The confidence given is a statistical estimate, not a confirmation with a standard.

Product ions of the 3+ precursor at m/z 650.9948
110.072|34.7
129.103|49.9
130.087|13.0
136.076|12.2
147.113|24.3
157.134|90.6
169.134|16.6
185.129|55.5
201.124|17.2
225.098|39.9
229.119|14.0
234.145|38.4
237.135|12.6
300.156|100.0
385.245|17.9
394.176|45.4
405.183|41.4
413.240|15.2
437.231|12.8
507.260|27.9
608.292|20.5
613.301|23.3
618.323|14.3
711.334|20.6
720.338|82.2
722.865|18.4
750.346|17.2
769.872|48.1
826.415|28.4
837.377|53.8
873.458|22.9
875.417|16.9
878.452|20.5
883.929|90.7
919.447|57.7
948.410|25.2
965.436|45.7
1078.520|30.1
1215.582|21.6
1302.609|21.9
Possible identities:
1. LADLVHSHIQSNELC[+57.0215]SK 99%
Mass error: -0.2 ppm
Intensity explained: 92%
Cleavages seen: 15 of 16
Taxon: Homo sapiens
Observed mass: 1949.963 Da
Order taken from the database: N12-E13
Peak identities:
y1 +K	147.113
y2 +S	234.145
y3 +C[+57.0215]	394.176
y4 +L	507.260
y6 +NE	750.346
y7 +S	837.377
y8 +Q	965.436
y9 +I	1078.520
y10 +H	1215.582
y10 2+	608.292
y11 +S	1302.609
y12 2+ +H	720.338
y13 2+ +V	769.872
y14 2+ +L	826.415
y15 2+ +D	883.929
y16 2+ +A	919.447
y16 3+	613.301
b2 +LA	185.129
b3 +D	300.156
b4 +L	413.240
b8	873.458
b8 2+	437.231
b13 2+	722.865
y1-H2O	129.103
y1-NH3	130.087
y8-NH3	948.410
y12-H2O 2+	711.334
y15-NH3 2+	875.417
a2	157.134
a4	385.245
internal DL-CO	201.124
internal HS	225.098
internal DL	229.119
internal VH	237.135
imm. H	110.072

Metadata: Organism of origin: Homo sapiens. Experimental condition: material: kidney tissue; method: LC-MS/MS, Q Exactive HF. Fragmentation = HCD.